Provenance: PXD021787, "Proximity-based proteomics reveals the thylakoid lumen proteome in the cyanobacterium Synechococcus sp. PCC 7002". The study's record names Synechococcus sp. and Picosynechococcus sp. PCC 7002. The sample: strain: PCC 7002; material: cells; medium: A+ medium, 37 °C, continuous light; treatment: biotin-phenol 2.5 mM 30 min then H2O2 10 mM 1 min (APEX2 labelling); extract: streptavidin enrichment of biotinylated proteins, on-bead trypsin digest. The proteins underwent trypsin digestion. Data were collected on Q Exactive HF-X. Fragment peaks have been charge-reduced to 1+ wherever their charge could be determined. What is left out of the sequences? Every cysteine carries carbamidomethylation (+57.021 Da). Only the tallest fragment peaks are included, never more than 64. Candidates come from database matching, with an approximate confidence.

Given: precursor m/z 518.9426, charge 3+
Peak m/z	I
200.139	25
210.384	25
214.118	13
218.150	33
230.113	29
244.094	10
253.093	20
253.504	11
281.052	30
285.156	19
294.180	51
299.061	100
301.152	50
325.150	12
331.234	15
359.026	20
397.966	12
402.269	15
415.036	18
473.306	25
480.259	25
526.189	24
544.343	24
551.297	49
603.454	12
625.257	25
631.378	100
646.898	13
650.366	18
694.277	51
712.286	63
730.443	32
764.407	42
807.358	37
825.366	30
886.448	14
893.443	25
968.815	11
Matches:
1. SGEHDVSIVSAAAIAK [99%]
Modifications: none | Chemical formula: C66H111N19O24 | Monoisotopic mass: 1553.8049 Da | Precursor error: +0.7 ppm | Intensity explained: 54% | Bonds covered: 10 of 15 | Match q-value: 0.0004 | Protein match: D-alanine--D-alanine ligase (ddl, B1XNQ0) | Precursor neutral mass: 1553.806 Da | Order taken from the database: S1-D5, A15-K16
Annotation: y7 631.378 | b7 712.286 | b7-H2O 694.277 | SAAA internal 301.152 | b8-H2O 807.358 | y2 218.150 | y8 730.443 | b8 825.366 | SAA internal 230.113 | y5 473.306 | y2-H2O 200.139 | b6 625.257 | b5 526.189 | y6 544.343 | HD internal 253.093 | y4 402.269 | y3 331.234 | AAA internal 214.118